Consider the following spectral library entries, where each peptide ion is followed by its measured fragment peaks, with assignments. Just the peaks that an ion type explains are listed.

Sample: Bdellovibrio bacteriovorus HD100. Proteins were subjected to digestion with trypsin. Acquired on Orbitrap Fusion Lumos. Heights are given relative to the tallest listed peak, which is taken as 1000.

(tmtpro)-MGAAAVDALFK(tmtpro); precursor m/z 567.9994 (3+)
- 706.387 Th, 1000 [b(5)]
- 635.350 Th, 860 [b(4)]
- 598.388 Th, 835 [y(2)]
- 451.320 Th, 553 [y(1)]
- 564.313 Th, 356 [b(3)]
- 920.482 Th, 247 [b(7)]
- 991.519 Th, 165 [b(8)]
- 711.472 Th, 146 [y(3)]
- 286.140 Th, 114 [int AVD]
- 215.102 Th, 75 [int VD]
- 805.455 Th, 62 [b(6)]
- 897.533 Th, 59 [y(5)]
- 436.254 Th, 58 [b(1)]
- 493.277 Th, 57 [b(2)]
- 120.080 Th, 52 [immonium F]
- 782.508 Th, 50 [y(4)]
- 678.392 Th, 43 [a(5)]
- 305.214 Th, 42 [intact tag]
- 357.177 Th, 34 [int AAVD]
- 299.698 Th, 28 [y(2)(2+)]
- 607.357 Th, 25 [a(4)]
- 536.317 Th, 23 [a(3)]
- 1104.603 Th, 16 [b(9)]
- 300.154 Th, 15 [int DAL]
- 963.520 Th, 14 [a(8)]
Confidence: firm, 99%

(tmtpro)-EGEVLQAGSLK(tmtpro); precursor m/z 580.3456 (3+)
- 719.390 Th, 1000 [b(4)]
- 620.321 Th, 663 [b(3)]
- 451.320 Th, 562 [y(1)]
- 832.474 Th, 314 [b(5)]
- 708.458 Th, 269 [y(4)]
- 564.405 Th, 172 [y(2)]
- 779.496 Th, 165 [y(5)]
- 651.437 Th, 117 [y(3)]
- 242.150 Th, 92 [int LQ]
- 691.393 Th, 87 [a(4)]
- 434.258 Th, 76 [b(1)]
- 592.326 Th, 52 [a(3)]
- 305.215 Th, 48 [intact tag]
- 491.278 Th, 45 [b(2)]
- 445.276 Th, 41 [y(6)-H2O(2+)]
- 690.448 Th, 38 [y(4)-H2O]
- 960.533 Th, 35 [b(6)]
- 701.378 Th, 35 [b(4)-H2O]
- 907.557 Th, 26 [y(6)]
- 804.478 Th, 26 [a(5)]
- 200.103 Th, 25 [int QA]
- 345.728 Th, 18 [y(4)-H2O(2+)]
- 282.707 Th, 18 [y(2)(2+)]
- 1157.613 Th, 17 [b(9)-H2O]
- 889.542 Th, 15 [y(6)-H2O]
- 814.466 Th, 15 [b(5)-H2O]
- 932.542 Th, 14 [a(6)]
- 201.123 Th, 13 [int SL]
- 216.098 Th, 12 [int AGS]
Confidence: firm, 99%

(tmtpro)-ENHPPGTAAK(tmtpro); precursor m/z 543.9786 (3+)
- 473.287 Th, 1000 [y(7)(2+)]
- 548.299 Th, 909 [b(2)]
- 685.357 Th, 848 [b(3)]
- 451.320 Th, 709 [y(1)]
- 657.362 Th, 687 [a(3)]
- 848.515 Th, 608 [y(6)]
- 434.256 Th, 601 [b(1)]
- 305.215 Th, 461 [intact tag]
- 522.357 Th, 399 [y(2)]
- 751.462 Th, 250 [y(5)]
- 343.184 Th, 196 [b(3)(2+)]
- 464.283 Th, 179 [y(7)-H2O(2+)]
- 593.392 Th, 170 [y(3)]
Confidence: firm, 99%

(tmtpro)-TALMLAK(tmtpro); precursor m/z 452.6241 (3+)
- 590.382 Th, 1000 [b(3)]
- 522.356 Th, 669 [y(2)]
- 721.422 Th, 556 [b(4)]
- 477.298 Th, 491 [b(2)]
- 635.440 Th, 159 [y(3)]
- 562.388 Th, 129 [a(3)]
- 406.261 Th, 119 [b(1)]
- 693.428 Th, 69 [a(4)]
- 305.214 Th, 62 [intact tag]
- 217.136 Th, 53 [int LM-CO]
- 459.288 Th, 43 [b(2)-H2O]
- 449.304 Th, 41 [a(2)]
- 766.485 Th, 23 [y(4)]
- 245.131 Th, 15 [int LM]
- 834.509 Th, 13 [b(5)]
- 261.682 Th, 12 [y(2)(2+)]
Confidence: firm, 99%

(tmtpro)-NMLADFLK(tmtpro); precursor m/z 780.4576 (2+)
- 451.319 Th, 1000 [y(1)]
- 849.443 Th, 291 [b(5)]
- 711.470 Th, 193 [y(3)]
- 663.382 Th, 169 [b(3)]
- 550.301 Th, 149 [b(2)]
- 996.509 Th, 141 [b(6)]
- 305.214 Th, 140 [intact tag]
- 419.256 Th, 137 [b(1)]
- 1109.593 Th, 120 [b(7)]
- 734.417 Th, 105 [b(4)]
- 897.532 Th, 102 [y(5)]
- 826.498 Th, 95 [y(4)]
- 564.402 Th, 82 [y(2)]
Confidence: firm, 99%

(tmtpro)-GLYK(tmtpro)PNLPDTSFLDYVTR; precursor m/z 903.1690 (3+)
- 538.296 Th, 1000 [y(4)]
- 1313.634 Th, 985 [y(11)]
- 1638.817 Th, 946 [y(14)+i]
- 535.845 Th, 915 [b(4)(2+)]
- 1637.812 Th, 837 [y(14)]
- 641.394 Th, 757 [b(6)(2+)]
- 1101.552 Th, 742 [y(9)]
- 697.934 Th, 625 [b(7)(2+)]
- 638.384 Th, 294 [b(3)]
- 305.213 Th, 271 [intact tag]
- 803.973 Th, 250 [b(9)(2+)]
- 475.319 Th, 223 [b(2)]
- 897.492 Th, 152 [precursor-NH3(3+)]
- 362.235 Th, 145 [b(1)]
- 1427.724 Th, 131 [y(12)+i]
- 1426.717 Th, 114 [y(12)]
- 1117.096 Th, 111 [y(16)(2+)]
- 1035.555 Th, 96 [y(15)(2+)]
- 1085.600 Th, 90 [b(14)(2+)]
- 1000.500 Th, 89 [y(8)]
- 1070.680 Th, 84 [b(4)]
- 276.165 Th, 78 [y(2)]
- 897.164 Th, 76 [precursor-H2O(3+)]
- 766.405 Th, 76 [y(6)]
- 596.369 Th, 72 [int YK(tmtpro)]
- 447.325 Th, 70 [a(2)]
- 898.005 Th, 69 [b(11)(2+)]
- 259.139 Th, 67 [y(2)-NH3]
- 212.102 Th, 53 [int PN]
Confidence: firm, 99%